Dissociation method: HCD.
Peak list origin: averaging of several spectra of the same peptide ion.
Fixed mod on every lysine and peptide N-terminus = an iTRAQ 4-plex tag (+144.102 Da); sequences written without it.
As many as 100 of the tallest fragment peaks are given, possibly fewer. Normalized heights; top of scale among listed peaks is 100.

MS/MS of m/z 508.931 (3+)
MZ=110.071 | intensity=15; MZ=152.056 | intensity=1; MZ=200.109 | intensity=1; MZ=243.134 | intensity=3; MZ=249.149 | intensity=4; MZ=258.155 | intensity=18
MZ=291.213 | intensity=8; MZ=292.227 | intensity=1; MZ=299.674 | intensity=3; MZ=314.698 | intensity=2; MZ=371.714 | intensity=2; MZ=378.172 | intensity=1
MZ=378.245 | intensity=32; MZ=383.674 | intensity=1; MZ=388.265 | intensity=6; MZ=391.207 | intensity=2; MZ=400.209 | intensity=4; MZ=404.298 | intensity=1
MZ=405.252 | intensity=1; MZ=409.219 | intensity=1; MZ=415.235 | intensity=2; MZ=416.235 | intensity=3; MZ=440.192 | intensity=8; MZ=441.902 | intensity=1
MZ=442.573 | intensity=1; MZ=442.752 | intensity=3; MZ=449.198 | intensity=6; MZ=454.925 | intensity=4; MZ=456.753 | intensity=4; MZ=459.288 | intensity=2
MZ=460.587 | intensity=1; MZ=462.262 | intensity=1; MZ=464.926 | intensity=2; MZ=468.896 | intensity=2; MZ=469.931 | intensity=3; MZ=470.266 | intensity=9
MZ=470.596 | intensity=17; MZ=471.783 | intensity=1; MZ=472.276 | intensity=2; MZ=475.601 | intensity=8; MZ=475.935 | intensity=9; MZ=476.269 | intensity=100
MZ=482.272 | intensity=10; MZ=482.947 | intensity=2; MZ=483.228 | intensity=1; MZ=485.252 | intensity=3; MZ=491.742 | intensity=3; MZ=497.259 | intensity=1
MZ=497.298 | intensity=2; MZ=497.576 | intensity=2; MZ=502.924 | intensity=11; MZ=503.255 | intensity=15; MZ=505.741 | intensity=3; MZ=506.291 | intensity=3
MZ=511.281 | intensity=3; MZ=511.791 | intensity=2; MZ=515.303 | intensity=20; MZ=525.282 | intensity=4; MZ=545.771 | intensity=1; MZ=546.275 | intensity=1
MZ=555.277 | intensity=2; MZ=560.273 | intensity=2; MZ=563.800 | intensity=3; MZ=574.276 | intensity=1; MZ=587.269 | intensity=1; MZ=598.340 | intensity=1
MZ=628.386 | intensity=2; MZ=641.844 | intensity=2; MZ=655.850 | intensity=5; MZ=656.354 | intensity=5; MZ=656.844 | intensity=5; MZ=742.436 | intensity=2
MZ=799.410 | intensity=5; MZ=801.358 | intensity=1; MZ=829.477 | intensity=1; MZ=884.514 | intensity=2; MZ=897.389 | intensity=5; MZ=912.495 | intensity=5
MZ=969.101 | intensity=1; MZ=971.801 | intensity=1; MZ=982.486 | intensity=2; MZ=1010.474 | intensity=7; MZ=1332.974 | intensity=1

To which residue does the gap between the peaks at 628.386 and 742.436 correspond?
The residue matching the gap of 114.050 is asparagine (N), residue mass 114.043.

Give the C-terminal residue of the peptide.
Lysine, K.

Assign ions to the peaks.
Imm-H 110.07; b2-NH3²⁺ 200.11; b3-H3PO4²⁺ 243.13; y3-H2O²⁺ 249.15; y3²⁺ 258.16; y1 291.21; b4-H3PO4²⁺ 299.67; y4²⁺ 314.70; y5²⁺ 371.71; y2 378.25; b6-H3PO4²⁺ 400.21; y6²⁺ 415.24; b2 416.24; b6-H2O²⁺ 440.19; b6²⁺ 449.20; b7-H3PO4²⁺ 456.75; y7²⁺ 471.78; y7²⁺ iso1 472.28; parent-H3PO4³⁺ 476.27; b3-H3PO4 485.25; y3-H2O 497.30; parent-H2O³⁺ 502.92; parent-NH3³⁺ 503.26; b7²⁺ 505.74; y8-H3PO4²⁺ 506.29; y3 515.30; b8-H3PO4²⁺ 525.28; y8-H2O²⁺ 546.28; y8²⁺ 555.28; y9-H3PO4²⁺ 563.80; b8²⁺ 574.28; b4-H3PO4 598.34; y4 628.39; y5 742.44; b6-H3PO4 799.41; b6 897.39; b7-H3PO4 912.50; a7 982.49; b7 1010.47

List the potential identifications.
RDS(+79.97)LSNLHSK
Conf.: confident